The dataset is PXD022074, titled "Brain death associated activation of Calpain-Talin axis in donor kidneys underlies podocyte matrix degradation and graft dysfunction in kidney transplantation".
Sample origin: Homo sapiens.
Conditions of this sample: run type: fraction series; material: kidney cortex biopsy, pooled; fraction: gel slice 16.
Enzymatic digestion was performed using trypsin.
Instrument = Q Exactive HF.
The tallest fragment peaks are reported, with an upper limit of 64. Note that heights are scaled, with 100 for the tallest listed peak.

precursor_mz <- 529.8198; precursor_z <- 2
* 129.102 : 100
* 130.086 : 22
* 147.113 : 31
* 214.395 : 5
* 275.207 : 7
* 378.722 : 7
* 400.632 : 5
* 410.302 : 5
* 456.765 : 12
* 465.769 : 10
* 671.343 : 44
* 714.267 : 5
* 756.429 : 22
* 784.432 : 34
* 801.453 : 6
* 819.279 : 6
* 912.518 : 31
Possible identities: {"KNIEWLKK": "80%"}
Fragment annotation: 129.10 is y1-H2O | 130.09 is y1-NH3 | 147.11 is y1 | 275.21 is y2 | 456.77 is b7 2+ | 465.77 is y7 2+ | 671.34 is b5 | 756.43 is a6 | 784.43 is b6 | 912.52 is b7